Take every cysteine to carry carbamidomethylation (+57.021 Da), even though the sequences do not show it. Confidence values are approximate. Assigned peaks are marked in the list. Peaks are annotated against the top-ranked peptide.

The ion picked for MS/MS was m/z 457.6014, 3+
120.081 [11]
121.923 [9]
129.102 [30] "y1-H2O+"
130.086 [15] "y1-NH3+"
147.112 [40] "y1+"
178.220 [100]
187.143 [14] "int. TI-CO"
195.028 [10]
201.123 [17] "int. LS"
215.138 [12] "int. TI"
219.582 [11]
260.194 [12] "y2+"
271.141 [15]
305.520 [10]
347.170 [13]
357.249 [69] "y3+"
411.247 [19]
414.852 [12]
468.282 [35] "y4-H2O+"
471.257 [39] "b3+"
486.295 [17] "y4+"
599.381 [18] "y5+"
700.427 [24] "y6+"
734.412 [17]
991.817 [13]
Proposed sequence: IK(+114.04)DLSTIEPLK
Confidence in the match: 0.50
Other contenders: LK(+114.04)DISTLEPLK [0.50]
These differ only by I and L, which have the same mass.
Neutral mass: 1369.782 Da

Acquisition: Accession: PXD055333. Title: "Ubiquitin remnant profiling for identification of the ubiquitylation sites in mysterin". This sample is of Homo sapiens origin. Sample details: strain: HEK293T; material: cells; genotype: mysterin ATPase mutant (K2426A/K2775A) overexpression; extract: K-ε-GG ubiquitin remnant peptide enrichment. Digestion was done with trypsin. Run on Orbitrap Fusion Lumos, fragmented with HCD.